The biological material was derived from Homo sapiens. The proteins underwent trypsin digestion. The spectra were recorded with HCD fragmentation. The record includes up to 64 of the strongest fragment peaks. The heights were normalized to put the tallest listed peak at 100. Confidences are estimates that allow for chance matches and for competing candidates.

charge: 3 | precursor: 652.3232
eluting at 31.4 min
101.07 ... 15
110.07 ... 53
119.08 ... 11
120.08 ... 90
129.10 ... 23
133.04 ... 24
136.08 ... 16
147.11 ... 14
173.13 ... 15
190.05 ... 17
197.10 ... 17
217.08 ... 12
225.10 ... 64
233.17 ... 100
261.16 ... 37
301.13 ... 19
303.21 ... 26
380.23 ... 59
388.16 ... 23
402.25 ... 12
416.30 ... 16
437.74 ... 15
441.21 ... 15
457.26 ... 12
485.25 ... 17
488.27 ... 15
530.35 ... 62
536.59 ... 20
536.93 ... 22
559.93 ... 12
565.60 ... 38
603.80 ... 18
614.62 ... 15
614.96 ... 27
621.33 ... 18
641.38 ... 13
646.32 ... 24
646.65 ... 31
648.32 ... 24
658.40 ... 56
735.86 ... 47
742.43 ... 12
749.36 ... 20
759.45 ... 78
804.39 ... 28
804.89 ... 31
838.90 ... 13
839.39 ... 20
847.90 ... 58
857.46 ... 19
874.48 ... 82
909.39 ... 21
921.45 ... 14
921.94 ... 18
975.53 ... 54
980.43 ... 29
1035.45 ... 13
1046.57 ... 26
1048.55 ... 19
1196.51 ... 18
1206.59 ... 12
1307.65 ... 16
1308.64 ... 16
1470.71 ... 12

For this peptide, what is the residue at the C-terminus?
Lysine (K).

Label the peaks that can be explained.
y1 +K 147.11, y2 +R 303.21, y3 +I 416.30, y4 +N 530.35, y5 +Q 658.40, y6 +T 759.45, y6++ 380.23, y7 +D 874.48, y7++ 437.74, y8 +T 975.53, y8++ 488.27, y9 +A 1046.57, y10 +C(+57.02) 1206.59, y10++ 603.80, y11 +T 1307.65, y12 +Y 1470.71, y12++ 735.86, y13++ +H 804.39, y13+++ 536.59, y14++ +S 847.90, y14+++ 565.60, y15++ +F 921.45, b2 +LF 261.16, b4 +SH 485.25, b5 +Y 648.32, b6 +T 749.36, b7 +C(+57.02) 909.39, b8 +A 980.43, b10 +TD 1196.51, y1-H2O 129.10, y6-NH3 742.43, y7-NH3 857.46, y14-H2O++ 838.90, y14-NH3++ 839.39, a2 233.17, a4 457.26, precursor-H2O+++ 646.32, precursor-NH3+++ 646.65, internal SH-CO 197.10, internal TD 217.08, internal SH 225.10, internal HY 301.13, internal SHY 388.16, immonium Q 101.07, immonium H 110.07, immonium F 120.08, immonium C(cam) 133.04, immonium Y 136.08, y13+++ M+1 536.93, y13++ M+1 804.89, y15++ M+1 921.94

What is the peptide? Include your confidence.
1. LFSHYTC(+57.02)ATDTQNIRK, 0.99